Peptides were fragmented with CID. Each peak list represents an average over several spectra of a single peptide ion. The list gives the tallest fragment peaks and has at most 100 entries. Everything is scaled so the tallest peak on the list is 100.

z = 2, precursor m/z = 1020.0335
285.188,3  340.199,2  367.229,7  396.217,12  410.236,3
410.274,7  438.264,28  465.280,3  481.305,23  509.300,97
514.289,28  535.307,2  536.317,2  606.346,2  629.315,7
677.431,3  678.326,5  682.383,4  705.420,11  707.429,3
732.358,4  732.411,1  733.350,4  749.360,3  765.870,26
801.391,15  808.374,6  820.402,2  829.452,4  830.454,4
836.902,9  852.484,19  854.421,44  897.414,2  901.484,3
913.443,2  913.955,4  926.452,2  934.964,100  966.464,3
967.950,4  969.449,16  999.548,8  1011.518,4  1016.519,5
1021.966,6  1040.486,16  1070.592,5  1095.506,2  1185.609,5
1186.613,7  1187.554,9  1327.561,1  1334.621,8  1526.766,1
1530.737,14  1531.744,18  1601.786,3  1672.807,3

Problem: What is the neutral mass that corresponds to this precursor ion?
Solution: 2038.052 Da, where the mass equals 2 times (m/z − 1.00728).

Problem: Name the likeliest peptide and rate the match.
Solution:
1) GIPVAAPVFFADPQDPELR (confidence 0.99)

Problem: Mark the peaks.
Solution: 367.229 = b4, 410.274 = a5, 438.264 = b5, 481.305 = a6, 509.300 = b6, 514.289 = y4, 606.346 = b7, 629.315 = y5, 677.431 = a8, 705.420 = b8, 765.870 = y13++, 801.391 = y14++, 836.902 = y15++, 852.484 = b9, 854.421 = y7, 926.452 = y17-NH3++, 934.964 = y17++, 969.449 = y8, 999.548 = b10, 1011.518 = precursor-NH3++, 1040.486 = y9, 1070.592 = b11, 1185.609 = b12, 1186.613 = b12 iso1, 1187.554 = y10, 1334.621 = y11, 1530.737 = y13, 1531.744 = y13 iso1, 1601.786 = y14, 1672.807 = y15